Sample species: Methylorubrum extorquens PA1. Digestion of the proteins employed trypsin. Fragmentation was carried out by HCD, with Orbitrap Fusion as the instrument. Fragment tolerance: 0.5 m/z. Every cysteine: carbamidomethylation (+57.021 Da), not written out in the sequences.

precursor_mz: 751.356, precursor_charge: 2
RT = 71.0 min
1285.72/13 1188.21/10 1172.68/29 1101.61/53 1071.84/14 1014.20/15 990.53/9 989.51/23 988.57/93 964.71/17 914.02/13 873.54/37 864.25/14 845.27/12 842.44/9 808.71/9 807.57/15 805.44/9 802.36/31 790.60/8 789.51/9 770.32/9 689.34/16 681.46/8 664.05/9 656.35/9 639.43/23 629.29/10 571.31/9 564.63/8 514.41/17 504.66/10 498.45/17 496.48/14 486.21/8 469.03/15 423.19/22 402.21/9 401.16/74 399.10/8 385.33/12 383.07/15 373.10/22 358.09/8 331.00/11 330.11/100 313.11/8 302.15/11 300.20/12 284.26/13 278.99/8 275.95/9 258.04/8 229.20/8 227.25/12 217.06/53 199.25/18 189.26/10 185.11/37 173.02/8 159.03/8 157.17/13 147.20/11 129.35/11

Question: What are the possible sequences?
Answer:
1) TDLAIDAYSEFEK - confident

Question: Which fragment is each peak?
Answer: 147.20: y1 | 189.26: a2 | 199.25: b2-H2O | 217.06: b2 | 313.11: b3-NH3 | 330.11: b3 | 401.16: b4 | 402.21: b4 iso1 | 423.19: y3 | 514.41: b5 | 629.29: b6 | 639.43: y5 | 802.36: y6 | 873.54: y7 | 988.57: y8 | 989.51: y8 iso1 | 1101.61: y9 | 1172.68: y10 | 1285.72: y11

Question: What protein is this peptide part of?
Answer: Tetratricopeptide TPR_2 repeat protein (TK0001_2633, A0A2N9APG1), residues 235 to 247; the same sequence is also encoded elsewhere (other genes: 2).

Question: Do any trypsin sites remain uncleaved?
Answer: Zero.